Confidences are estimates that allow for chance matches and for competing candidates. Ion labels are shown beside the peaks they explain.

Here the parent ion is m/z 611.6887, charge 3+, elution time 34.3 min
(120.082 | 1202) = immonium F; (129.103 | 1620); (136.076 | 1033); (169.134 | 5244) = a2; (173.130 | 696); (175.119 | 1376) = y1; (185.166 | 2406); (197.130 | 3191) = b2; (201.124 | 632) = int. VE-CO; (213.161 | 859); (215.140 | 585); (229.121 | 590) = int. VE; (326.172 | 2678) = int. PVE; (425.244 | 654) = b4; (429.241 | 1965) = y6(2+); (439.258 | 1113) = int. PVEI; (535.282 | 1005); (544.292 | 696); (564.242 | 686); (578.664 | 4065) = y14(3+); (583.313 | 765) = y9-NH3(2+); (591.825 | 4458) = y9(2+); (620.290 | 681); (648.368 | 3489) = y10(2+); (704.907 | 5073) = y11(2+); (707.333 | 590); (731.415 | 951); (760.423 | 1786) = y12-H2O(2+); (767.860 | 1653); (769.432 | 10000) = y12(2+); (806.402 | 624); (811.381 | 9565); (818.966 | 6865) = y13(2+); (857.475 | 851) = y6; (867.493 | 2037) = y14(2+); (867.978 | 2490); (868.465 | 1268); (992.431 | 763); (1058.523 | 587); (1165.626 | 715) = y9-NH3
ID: VPVEILPIDLEHFRR, 0.99
Error: +7.3 ppm; Intensity explained: 67%; Bonds covered: 8 of 14; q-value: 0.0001; Source protein: DUF1638 domain-containing protein (SAMN02745219_01781, A0A1M6GPN2); Observed mass: 1832.044 Da

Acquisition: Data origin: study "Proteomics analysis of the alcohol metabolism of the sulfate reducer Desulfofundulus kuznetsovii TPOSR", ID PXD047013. The sample originates from Desulfofundulus sp. TPOSR. enzyme=trypsin. Instrument and fragmentation method: Orbitrap Exploris 480, HCD.